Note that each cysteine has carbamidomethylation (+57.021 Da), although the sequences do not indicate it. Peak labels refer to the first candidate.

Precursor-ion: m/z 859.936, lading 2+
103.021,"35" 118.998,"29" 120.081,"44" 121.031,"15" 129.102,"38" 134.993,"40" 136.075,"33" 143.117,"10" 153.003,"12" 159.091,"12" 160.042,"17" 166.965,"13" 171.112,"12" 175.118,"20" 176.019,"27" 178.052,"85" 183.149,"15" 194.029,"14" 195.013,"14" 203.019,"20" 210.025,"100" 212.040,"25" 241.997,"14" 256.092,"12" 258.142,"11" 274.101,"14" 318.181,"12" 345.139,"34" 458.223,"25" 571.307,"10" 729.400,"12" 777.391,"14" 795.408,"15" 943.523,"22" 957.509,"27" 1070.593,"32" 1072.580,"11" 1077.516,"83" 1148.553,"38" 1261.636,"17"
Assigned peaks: 175.118 y(1) +R, 1077.516 y(9), 1148.553 y(10) +A, 1261.636 y(11) +L, 274.101 b(3) +DSA, 345.139 b(4) +A, 458.223 b(5) +L, 571.307 b(6) +L, 256.092 b(3)-H2O, 120.081 Imm-F
Best candidate: DSAALLAPLFSEEEAR 90%
Elemental formula: C75H119N19O27
Theoretical neutral mass: 1717.8523 Da
Intensity explained: 29%
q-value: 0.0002
Protein: Tudor domain-containing protein 6 (Tdrd6, P61407)
Position in protein: 1991-2006
Measured neutral mass: 1717.857 Da
Apparently also in the isolation window: GVTYNIIVEALQNQR, 2+, precursor 859.46. Ions: 258.142 b(3), 729.400 y(6), 957.509 y(8), 1070.593 y(9)

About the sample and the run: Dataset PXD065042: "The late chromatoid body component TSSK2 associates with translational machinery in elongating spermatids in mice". The sample was prepared from Mus musculus. Proteolytic enzyme: trypsin. Precursors were fragmented using HCD; instrument: Q Exactive HF.